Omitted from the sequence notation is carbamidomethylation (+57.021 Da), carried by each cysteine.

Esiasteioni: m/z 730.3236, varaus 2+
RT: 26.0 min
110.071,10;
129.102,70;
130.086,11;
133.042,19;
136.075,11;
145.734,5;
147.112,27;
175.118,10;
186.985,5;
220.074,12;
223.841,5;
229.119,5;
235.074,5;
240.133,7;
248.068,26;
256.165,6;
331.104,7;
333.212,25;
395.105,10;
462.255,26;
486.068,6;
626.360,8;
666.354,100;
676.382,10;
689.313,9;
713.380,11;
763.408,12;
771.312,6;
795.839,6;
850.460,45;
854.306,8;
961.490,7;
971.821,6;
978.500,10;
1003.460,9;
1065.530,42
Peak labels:
y1+	147.112
y3+	333.212
y4+	462.255
y6+	676.382
y7+	763.408
y8+	850.460
y9+	978.500
y10+	1065.530
b2+	248.068
b3+	395.105
y1-H2O+	129.102
y1-NH3+	130.086
y9-NH3+	961.490
b3-CH4SO+	331.104
a1+	133.042
a2+	220.074
int SM(ox)	235.074
What it could be:
1. CSM(ox)SQSSTIESVK (firm, 99%)
Molecular formula: C56H98N16O25S2 | Mass error: -0.3 ppm | Intensity explained: 61% | Bonds covered: 9 of 12 | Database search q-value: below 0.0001 | Taxon: Mytilus edulis

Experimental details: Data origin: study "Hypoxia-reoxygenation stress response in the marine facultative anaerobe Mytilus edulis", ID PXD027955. Sample species: Mytilus edulis. Recorded for this sample: material: digestive gland mitochondria; extract: phosphoprotein enrichment; treatment: hypoxia-reoxygenation (10 min anoxia, 15 min reoxygenation). Protease for the digest: trypsin. The peptides were measured on Q Exactive.